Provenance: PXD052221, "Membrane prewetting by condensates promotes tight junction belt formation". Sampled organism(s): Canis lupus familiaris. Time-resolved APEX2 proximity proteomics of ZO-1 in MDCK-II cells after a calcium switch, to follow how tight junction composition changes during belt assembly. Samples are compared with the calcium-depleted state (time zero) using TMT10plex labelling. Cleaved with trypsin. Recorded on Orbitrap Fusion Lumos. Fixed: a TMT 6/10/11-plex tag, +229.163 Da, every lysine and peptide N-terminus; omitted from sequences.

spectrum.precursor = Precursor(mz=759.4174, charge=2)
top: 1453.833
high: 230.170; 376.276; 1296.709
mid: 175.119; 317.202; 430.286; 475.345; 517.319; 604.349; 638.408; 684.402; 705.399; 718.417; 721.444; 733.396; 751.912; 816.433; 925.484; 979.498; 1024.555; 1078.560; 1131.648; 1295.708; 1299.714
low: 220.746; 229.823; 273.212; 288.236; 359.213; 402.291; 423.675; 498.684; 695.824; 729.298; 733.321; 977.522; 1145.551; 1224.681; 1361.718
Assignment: SLSSEM[+15.9949]YVK
Certainty: confident, 99%
Other contenders: nothing close
Mass error: -0.7 ppm
Intensity explained: 38%
Bond coverage: 8 of 8
Fragment annotation:
cleaved tag: 230.170
b1: 317.202
y1: 376.276
a2: 402.291
b2: 430.286
y2: 475.345
b3: 517.319
b4: 604.349
y3: 638.408
a5: 705.399
y4-CH4SO: 721.444
b5: 733.396
b6-CH4SO: 816.433
b7-CH4SO: 979.498
y7-CH4SO: 1024.555
b8-CH4SO: 1078.560